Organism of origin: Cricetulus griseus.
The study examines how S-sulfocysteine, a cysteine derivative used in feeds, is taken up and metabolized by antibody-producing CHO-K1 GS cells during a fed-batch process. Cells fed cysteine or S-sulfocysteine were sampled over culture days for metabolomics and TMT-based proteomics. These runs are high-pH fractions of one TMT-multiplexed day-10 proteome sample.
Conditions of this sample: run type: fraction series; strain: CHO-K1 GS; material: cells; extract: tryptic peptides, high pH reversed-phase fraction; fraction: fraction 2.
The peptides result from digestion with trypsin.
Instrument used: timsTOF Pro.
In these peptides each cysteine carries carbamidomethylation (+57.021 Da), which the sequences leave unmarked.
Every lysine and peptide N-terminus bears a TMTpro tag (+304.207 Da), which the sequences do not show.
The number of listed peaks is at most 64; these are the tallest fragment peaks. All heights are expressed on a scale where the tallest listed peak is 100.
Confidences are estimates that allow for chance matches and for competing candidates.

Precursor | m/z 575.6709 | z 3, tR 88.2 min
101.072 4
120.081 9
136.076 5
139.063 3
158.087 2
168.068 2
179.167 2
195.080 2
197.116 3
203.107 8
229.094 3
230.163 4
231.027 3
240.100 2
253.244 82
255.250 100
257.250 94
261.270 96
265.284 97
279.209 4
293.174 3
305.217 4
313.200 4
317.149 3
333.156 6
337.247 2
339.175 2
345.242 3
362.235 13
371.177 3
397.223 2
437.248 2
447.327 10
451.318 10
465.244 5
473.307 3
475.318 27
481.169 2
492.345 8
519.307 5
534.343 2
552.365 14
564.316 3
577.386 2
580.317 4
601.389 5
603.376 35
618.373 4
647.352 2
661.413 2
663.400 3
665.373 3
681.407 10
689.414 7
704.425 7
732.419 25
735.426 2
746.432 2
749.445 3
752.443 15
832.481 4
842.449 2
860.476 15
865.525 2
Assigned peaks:
| m/z | ion |
|---|---|
| 451.318 | y1 +K |
| 552.365 | y2 +T |
| 681.407 | y3 +E |
| 752.443 | y4 +A |
| 865.525 | y5 +I |
| 362.235 | b1 +G |
| 475.318 | b2 +L |
| 603.376 | b3 +Q |
| 732.419 | b4 +E |
| 860.476 | b5 +Q |
| 663.400 | y3-H2O |
| 447.327 | a2 |
| 704.425 | a4 |
| 832.481 | a5 |
| 101.072 | Imm-Q |
Putative peptide: GLQEQIAETK
Certainty: confident
Mods: only the fixed ones; Formula: C63[13C]14H131N15[15N]4O24; Theoretical neutral mass: 1723.9965 Da; Precursor error: -3.3 ppm; Matched intensity: 24%; Bond coverage: 9 of 9; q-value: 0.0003; Observed mass: 1723.991 Da; Order taken from the database: none